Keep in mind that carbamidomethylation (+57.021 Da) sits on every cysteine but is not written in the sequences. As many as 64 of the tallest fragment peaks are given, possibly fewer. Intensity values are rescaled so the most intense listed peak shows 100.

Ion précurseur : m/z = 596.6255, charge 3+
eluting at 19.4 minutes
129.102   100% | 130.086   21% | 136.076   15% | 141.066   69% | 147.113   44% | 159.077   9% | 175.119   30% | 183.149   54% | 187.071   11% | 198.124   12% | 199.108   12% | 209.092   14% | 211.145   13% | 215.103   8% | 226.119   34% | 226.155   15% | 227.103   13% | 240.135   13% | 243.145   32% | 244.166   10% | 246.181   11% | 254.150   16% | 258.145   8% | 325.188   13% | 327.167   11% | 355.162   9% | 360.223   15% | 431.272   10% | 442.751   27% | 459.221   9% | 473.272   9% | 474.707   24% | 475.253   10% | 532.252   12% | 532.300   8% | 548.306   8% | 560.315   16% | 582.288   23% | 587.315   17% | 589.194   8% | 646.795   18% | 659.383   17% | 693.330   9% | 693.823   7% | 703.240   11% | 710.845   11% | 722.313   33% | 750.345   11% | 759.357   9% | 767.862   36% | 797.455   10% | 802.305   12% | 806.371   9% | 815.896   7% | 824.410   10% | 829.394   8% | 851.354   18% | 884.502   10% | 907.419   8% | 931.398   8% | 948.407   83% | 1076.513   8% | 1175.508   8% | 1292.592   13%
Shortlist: {"[Carbamyl]-PINKSEKPESCDNVK": "99%"}
PTMs: carbamylation on the N-terminus
Formula: C73H122N22O28S
Theoretical neutral mass: 1786.8520 Da
Matched intensity: 61%
Backbone bonds with an ion: 12 of 14
From protein: Kinesin-like protein KIF3A (KIF3A, Q9Y496)
Protein's organism: Homo sapiens
Precursor neutral mass: 1786.855 Da
Order not shown by the fragments: S5-E6, S10-C11
Ions assigned: 147.113 (y(1) +K) | 246.181 (y(2) +V) | 360.223 (y(3) +N) | 475.253 (y(4) +D) | 722.313 (y(6) +SC) | 851.354 (y(7) +E) | 948.407 (y(8) +P) | 474.707 (y(8)^2+) | 1076.513 (y(9) +K) | 1292.592 (y(11) +SE) | 646.795 (y(11)^2+) | 710.845 (y(12)^2+ +K) | 767.862 (y(13)^2+ +N) | 824.410 (y(14)^2+ +I) | 141.066 (b(1) +[Carbamyl]-P) | 254.150 (b(2) +I) | 129.102 (y(1)-H2O) | 130.086 (y(1)-NH3) | 931.398 (y(8)-NH3) | 759.357 (y(13)-NH3^2+) | 815.896 (y(14)-NH3^2+) | 240.135 (b(4)-NH3^2+) | 226.155 (a(2)) | 199.108 (int PE-CO) | 209.092 (int PE-H2O) | 227.103 (int PE) | 243.145 (int NK) | 258.145 (int EK) | 459.221 (int NKSE) | 473.272 (int KSEK) | 589.194 (int PESCD) | 703.240 (int PESCDN)

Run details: Sample organism: Homo sapiens. Proteins were digested with trypsin. These are HCD spectra.